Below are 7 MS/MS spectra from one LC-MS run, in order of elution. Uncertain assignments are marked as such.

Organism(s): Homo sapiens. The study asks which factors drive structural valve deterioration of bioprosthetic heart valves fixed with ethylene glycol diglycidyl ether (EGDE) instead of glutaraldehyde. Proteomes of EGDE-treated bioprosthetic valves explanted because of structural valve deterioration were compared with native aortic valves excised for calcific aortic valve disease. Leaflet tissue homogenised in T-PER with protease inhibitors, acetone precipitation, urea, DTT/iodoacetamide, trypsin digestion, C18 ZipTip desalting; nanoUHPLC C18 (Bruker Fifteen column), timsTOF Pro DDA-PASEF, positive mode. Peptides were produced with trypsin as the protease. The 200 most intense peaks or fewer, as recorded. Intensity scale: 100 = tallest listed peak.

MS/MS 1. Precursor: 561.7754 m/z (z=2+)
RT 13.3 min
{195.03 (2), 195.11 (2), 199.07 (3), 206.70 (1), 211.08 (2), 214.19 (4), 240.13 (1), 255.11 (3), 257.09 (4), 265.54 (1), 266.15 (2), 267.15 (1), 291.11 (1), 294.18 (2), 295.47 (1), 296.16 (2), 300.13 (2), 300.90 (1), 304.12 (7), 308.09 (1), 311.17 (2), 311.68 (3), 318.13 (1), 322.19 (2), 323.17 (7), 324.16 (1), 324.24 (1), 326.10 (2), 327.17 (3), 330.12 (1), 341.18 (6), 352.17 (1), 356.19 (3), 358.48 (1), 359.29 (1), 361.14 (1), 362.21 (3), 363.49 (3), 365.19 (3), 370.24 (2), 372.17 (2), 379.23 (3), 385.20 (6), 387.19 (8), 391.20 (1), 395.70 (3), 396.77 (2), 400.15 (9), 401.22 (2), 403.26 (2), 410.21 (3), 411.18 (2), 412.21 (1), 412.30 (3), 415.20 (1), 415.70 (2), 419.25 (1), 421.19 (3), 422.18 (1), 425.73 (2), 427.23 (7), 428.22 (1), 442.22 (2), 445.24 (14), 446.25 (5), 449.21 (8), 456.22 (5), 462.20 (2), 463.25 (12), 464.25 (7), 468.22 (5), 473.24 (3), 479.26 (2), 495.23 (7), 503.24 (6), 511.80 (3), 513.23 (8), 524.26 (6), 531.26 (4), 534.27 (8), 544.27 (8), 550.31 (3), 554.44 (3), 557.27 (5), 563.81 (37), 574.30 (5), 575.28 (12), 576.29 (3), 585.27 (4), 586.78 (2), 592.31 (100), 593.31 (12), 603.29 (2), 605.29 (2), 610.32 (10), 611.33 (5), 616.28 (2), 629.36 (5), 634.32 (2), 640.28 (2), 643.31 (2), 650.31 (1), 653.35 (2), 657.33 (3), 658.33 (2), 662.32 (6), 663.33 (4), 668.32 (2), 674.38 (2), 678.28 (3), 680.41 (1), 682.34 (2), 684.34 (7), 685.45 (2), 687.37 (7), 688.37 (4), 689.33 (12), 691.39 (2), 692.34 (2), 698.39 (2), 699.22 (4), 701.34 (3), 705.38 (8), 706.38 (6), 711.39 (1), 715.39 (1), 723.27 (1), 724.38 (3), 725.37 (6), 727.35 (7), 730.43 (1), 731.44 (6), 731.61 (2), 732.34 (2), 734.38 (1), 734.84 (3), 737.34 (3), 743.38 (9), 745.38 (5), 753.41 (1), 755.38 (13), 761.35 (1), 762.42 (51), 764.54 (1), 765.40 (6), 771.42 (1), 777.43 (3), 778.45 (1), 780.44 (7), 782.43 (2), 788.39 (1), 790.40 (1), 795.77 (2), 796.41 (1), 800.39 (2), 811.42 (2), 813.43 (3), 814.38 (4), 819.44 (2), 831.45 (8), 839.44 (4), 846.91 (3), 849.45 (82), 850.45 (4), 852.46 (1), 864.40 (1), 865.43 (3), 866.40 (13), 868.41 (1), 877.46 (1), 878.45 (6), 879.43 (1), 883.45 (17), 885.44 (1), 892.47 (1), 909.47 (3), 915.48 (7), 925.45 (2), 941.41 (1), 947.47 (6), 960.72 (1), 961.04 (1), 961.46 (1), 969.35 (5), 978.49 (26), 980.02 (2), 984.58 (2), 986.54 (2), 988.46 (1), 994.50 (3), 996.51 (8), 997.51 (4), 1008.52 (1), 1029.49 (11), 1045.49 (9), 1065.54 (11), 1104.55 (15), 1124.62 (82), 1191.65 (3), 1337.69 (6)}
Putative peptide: no peptide assigned

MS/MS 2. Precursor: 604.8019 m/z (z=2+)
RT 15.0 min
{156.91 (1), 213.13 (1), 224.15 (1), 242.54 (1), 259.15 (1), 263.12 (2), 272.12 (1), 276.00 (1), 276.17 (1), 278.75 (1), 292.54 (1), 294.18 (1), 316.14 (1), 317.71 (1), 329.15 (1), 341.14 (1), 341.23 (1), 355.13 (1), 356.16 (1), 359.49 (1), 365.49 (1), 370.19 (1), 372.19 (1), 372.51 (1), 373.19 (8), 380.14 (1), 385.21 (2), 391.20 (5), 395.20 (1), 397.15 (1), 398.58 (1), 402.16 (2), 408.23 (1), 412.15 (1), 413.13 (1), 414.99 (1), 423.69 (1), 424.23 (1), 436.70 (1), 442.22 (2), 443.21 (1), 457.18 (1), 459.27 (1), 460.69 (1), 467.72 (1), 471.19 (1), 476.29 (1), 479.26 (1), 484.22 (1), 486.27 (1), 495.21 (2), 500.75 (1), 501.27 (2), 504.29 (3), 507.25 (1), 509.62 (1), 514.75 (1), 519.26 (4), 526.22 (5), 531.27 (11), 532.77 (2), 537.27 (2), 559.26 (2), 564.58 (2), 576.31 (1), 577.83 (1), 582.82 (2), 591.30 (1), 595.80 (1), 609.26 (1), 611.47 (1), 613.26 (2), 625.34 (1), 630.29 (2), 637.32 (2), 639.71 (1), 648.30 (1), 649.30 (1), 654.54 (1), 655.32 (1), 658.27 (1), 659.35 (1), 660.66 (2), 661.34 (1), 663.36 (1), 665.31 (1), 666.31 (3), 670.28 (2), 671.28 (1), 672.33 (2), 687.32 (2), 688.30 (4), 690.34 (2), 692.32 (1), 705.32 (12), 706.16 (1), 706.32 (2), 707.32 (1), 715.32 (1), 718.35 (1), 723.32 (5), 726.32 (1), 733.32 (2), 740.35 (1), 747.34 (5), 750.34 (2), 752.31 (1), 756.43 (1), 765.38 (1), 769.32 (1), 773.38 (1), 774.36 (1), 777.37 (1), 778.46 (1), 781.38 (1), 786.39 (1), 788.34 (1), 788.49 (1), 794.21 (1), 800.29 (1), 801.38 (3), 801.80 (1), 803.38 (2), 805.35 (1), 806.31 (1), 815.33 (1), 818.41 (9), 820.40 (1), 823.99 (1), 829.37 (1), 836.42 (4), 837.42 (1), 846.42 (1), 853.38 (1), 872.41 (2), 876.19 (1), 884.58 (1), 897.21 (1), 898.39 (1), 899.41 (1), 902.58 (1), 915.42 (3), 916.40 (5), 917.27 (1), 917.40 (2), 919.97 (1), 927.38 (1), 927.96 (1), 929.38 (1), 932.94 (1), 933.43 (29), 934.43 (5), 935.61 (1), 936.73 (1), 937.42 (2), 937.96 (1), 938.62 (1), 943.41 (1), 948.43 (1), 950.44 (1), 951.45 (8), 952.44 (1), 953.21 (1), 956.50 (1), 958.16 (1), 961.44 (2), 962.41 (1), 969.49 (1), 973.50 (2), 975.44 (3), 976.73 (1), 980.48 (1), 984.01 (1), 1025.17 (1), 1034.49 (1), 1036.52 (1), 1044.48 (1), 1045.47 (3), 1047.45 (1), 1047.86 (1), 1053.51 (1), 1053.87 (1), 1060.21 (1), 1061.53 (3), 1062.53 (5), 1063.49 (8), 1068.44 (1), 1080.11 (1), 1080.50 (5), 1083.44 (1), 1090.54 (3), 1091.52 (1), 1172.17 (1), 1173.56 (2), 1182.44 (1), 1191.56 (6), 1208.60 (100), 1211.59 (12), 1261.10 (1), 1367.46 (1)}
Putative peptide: unknown

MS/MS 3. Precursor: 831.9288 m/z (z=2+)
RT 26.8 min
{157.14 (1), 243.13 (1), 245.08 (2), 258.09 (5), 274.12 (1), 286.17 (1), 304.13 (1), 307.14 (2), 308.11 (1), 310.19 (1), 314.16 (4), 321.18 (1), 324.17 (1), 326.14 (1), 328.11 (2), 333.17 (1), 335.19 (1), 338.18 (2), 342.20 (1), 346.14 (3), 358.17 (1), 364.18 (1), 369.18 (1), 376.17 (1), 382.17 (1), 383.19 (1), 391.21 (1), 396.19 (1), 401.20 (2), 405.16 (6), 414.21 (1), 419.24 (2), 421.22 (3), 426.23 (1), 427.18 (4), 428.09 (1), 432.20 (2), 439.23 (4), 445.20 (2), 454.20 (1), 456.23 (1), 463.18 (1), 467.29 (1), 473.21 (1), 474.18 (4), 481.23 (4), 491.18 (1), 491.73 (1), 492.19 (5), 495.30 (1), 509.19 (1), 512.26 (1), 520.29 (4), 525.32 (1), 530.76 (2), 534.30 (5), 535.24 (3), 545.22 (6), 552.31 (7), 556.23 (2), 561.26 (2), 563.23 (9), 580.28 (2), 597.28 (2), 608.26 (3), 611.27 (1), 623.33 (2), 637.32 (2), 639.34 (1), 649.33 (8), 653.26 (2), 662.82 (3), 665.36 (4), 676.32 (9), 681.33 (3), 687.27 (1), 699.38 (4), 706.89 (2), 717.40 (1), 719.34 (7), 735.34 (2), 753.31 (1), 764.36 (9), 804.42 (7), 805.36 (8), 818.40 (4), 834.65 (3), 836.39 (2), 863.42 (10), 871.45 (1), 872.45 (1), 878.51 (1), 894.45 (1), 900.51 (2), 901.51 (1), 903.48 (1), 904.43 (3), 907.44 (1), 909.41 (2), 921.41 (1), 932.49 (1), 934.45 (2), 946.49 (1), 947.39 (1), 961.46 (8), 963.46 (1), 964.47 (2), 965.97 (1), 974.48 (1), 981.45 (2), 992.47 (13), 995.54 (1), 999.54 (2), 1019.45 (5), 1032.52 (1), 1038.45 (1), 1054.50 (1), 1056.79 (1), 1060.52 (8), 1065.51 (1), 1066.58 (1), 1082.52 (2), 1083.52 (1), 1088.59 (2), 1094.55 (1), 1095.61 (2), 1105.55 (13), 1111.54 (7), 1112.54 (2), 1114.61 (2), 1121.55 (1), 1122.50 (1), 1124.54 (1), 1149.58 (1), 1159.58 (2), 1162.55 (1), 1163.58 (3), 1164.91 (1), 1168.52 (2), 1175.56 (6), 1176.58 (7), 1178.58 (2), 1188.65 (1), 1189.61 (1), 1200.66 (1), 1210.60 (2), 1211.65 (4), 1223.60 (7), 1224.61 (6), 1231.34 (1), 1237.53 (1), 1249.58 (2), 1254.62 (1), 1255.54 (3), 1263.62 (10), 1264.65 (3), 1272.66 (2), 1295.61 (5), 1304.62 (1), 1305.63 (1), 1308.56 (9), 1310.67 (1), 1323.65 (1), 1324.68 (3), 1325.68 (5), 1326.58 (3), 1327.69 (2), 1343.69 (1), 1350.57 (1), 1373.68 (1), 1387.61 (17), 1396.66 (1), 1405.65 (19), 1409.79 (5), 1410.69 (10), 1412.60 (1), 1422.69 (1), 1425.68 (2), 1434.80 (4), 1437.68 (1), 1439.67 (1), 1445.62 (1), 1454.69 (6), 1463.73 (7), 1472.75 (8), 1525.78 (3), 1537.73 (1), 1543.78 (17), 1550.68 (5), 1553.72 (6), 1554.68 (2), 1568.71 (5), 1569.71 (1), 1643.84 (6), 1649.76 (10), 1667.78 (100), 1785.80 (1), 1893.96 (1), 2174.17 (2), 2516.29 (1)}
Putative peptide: SLHTLFGDKLC[+57.0215]TVAT, 90%
Chemical formula: C73H119N19O23S
Fragment annotation: y4+ at 391.21, y8+ at 907.44, y9+ at 964.47, y10+ at 1111.54, y12+ at 1325.68, b3+ at 338.18, b4+ at 439.23, b5+ at 552.31, b6+ at 699.38, b9+ at 999.54, b11+ at 1272.66, b12+ at 1373.68, b13+ at 1472.75, b14+ at 1543.78, b4-H2O+ at 421.22, b5-H2O+ at 534.30, b11-H2O+ at 1254.62, b14-H2O+ at 1525.78, a3+ at 310.19, y10+ isotope at 1112.54

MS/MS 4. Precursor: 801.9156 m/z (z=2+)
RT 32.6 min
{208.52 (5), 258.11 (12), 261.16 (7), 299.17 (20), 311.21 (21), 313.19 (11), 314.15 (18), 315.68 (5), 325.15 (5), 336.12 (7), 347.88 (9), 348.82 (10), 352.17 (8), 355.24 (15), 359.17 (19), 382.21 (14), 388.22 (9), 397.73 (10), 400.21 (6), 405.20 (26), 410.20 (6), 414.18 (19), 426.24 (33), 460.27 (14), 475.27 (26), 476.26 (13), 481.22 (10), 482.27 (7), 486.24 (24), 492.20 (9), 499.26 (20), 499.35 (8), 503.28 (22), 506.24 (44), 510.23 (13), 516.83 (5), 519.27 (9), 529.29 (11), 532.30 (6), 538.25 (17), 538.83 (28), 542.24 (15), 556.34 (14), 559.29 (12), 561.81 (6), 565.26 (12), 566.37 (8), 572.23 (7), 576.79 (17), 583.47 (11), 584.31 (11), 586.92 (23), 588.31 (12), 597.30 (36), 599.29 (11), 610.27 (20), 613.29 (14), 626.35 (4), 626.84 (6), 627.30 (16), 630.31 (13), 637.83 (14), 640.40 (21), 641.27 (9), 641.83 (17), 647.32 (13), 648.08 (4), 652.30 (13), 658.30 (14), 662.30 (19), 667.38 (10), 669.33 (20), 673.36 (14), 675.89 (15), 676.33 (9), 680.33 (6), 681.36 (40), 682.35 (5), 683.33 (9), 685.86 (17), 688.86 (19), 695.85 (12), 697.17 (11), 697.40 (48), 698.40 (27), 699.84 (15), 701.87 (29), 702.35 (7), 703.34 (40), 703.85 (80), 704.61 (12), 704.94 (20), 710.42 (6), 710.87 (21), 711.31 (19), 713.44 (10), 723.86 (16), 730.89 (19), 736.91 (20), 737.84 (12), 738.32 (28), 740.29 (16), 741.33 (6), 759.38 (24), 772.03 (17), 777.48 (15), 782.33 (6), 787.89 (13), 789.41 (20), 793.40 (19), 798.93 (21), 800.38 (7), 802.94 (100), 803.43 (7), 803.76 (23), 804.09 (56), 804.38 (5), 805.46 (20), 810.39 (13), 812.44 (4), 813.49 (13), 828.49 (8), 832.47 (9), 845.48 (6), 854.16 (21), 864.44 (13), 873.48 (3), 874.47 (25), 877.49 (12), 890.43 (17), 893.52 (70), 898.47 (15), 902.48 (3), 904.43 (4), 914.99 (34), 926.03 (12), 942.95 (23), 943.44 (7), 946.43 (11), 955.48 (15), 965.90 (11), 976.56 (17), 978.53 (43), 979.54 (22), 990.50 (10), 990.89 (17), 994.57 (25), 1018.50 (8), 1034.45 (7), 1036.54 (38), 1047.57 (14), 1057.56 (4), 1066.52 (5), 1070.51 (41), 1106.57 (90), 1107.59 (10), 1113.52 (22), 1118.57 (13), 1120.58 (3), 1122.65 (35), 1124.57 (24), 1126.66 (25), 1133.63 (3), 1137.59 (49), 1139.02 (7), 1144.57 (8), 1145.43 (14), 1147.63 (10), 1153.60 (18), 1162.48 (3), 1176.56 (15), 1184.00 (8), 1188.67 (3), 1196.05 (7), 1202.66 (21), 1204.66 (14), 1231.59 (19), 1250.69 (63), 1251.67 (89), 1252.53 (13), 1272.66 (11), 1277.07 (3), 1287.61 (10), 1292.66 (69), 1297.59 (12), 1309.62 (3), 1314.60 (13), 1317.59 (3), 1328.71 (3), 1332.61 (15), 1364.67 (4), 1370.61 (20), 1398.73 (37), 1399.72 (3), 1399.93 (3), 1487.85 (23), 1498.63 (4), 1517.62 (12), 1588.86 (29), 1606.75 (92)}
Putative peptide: LREQLGPVTQEFW, 70%
Fragment annotation: y2+ at 352.17, y3+ at 481.22, b6+ at 697.40, b7++ at 397.73, b8+ at 893.52, b9+ at 994.57, b10++ at 561.81, b11+ at 1251.67, b12+ at 1398.73, y8-NH3+ at 946.43, b3-NH3+ at 382.21, b9-H2O+ at 976.56, prec-NH3++ at 793.40, b6+ isotope at 698.40

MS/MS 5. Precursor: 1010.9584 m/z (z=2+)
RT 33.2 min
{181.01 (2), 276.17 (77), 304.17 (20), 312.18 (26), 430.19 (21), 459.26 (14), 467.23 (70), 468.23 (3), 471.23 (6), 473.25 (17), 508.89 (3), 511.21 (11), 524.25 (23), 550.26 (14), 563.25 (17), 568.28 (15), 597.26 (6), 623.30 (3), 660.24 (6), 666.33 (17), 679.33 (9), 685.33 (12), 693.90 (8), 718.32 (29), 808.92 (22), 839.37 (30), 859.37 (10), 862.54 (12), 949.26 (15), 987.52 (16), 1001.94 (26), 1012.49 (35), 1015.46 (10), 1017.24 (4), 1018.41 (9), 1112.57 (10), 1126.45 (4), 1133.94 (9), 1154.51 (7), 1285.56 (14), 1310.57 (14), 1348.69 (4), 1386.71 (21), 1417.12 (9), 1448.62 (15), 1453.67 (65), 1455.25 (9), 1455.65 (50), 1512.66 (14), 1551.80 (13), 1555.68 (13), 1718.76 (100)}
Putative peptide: [+57.0215]-FVYTPAMESVC[+57.0215]GYFHR, 70%
Fragment annotation: y2+ at 312.18, y5+ at 679.33, y6+ at 839.37, y9+ at 1154.51, y10+ at 1285.56, y14++ at 859.37, b2+ at 304.17, b3+ at 467.23, b4+ at 568.28, y12-H2O++ at 718.32, b4-H2O+ at 550.26, a2+ at 276.17, prec-H2O++ at 1001.94, b3+ isotope at 468.23

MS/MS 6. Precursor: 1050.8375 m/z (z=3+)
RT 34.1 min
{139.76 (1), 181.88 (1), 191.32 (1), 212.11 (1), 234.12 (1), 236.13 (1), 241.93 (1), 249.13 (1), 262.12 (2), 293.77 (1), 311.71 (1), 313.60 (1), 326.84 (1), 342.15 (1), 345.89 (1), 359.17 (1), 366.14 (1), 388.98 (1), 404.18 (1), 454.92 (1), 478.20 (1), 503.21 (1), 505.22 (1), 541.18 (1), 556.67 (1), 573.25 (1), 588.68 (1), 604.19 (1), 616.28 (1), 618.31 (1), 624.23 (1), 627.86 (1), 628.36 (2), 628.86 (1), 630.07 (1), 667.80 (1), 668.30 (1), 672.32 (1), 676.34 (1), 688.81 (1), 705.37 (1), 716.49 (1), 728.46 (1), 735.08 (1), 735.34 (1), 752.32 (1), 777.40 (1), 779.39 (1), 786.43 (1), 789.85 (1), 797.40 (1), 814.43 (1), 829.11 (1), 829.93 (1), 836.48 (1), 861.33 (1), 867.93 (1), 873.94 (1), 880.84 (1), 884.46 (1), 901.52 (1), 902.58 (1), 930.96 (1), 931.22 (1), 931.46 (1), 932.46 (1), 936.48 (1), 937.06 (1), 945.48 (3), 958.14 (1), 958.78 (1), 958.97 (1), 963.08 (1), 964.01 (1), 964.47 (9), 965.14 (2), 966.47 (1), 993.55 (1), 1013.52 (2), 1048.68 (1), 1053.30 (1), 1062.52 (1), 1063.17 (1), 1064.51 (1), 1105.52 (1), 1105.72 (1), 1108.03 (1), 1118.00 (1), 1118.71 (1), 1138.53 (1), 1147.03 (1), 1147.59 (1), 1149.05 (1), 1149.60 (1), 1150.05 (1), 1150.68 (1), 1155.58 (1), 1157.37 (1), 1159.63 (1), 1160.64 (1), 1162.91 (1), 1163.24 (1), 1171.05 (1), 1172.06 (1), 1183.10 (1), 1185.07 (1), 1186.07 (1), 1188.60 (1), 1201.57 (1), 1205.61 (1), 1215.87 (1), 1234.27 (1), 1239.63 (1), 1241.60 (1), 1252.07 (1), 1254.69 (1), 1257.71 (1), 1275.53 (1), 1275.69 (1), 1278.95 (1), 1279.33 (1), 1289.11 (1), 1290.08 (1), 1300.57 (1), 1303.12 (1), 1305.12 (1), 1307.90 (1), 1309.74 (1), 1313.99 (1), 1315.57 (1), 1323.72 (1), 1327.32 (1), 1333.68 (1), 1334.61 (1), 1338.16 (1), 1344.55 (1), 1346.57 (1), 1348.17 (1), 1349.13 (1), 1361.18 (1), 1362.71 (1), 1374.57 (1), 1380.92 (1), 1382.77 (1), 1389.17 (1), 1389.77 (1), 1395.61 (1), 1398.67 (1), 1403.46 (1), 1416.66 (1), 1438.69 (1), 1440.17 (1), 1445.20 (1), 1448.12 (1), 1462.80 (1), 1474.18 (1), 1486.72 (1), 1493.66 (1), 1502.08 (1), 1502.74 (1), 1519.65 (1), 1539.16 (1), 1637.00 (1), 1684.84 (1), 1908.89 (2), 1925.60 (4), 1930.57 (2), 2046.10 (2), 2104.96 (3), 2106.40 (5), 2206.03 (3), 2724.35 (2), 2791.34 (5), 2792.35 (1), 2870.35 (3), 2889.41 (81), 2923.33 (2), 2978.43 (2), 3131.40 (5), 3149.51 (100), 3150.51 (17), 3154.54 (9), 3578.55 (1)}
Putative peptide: not identified

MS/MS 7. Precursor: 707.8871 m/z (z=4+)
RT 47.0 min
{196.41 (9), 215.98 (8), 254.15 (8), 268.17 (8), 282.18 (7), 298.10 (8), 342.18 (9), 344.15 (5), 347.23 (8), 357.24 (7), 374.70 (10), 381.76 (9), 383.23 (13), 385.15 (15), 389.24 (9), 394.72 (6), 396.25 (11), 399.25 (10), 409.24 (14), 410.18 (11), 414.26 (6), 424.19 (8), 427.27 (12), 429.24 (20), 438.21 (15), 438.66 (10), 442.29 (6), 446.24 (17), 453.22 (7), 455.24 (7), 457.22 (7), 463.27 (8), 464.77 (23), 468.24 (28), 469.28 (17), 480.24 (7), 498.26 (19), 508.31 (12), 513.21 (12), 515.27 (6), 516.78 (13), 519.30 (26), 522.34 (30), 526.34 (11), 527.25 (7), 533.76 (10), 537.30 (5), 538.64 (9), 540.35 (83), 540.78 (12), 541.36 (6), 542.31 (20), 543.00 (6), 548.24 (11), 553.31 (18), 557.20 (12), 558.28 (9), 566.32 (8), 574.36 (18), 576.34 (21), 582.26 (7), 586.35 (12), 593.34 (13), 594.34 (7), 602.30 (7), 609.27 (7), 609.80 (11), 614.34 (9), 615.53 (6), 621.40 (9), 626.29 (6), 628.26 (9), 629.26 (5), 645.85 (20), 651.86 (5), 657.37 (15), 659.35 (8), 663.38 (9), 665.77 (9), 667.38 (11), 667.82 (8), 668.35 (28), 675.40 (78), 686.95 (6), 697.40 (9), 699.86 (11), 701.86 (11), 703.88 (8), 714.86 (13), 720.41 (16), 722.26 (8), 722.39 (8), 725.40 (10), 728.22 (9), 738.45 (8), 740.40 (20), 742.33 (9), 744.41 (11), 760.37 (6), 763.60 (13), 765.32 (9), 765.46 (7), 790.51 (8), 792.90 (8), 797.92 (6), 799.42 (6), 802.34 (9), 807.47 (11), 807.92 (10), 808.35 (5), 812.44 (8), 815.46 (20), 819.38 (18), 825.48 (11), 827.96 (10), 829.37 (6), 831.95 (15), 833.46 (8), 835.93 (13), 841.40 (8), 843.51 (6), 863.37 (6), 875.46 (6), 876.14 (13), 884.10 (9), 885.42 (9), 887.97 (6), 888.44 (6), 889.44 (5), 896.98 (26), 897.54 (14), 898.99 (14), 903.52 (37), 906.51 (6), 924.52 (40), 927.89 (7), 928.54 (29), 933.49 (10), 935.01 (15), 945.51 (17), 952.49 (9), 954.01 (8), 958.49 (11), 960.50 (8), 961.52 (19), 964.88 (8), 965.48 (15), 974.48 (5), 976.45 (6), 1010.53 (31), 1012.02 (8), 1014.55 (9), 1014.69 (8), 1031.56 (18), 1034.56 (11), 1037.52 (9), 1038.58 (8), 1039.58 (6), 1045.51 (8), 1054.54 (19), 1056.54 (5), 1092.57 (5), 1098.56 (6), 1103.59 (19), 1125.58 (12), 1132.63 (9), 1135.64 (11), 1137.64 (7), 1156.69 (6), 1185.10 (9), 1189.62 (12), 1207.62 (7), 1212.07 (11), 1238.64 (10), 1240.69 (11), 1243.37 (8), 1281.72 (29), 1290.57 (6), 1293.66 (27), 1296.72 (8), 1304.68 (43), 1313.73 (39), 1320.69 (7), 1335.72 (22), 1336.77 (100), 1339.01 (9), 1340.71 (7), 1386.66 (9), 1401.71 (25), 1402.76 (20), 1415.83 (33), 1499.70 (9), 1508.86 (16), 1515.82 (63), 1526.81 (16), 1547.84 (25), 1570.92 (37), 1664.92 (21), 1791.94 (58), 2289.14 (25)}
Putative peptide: LAQKVPTADLEDVLPLAEDITNILSK with a sodium ion in place of a proton (+21.982 Da) (unlocalised), 40%
Fragment annotation: y3+ at 347.23, y5+ at 574.36, y6+ at 675.40, y8+ at 903.52, y9++ at 516.78, y10+ at 1103.59, y12+ at 1313.73, y12++ at 657.37, y15++ at 831.95, y16+ at 1791.94, y18++ at 1010.53, y21+ at 2289.14, b5+ at 540.35, b7+ at 738.45, b9+ at 924.52, b10++ at 519.30, b13++ at 701.86, b14+ at 1515.82, b17++ at 898.99, b22++ at 1185.10, y9-H2O+ at 1014.55, y12-NH3+ at 1296.72, y14-NH3+ at 1508.86, y16-NH3++ at 887.97, y19-NH3++ at 1037.52, b5-H2O+ at 522.34, b8-H2O++ at 396.25, b9-H2O+ at 906.51, b15-H2O++ at 797.92, b19-H2O++ at 1012.02, int. AQKV at 427.27, int. PTADL at 498.26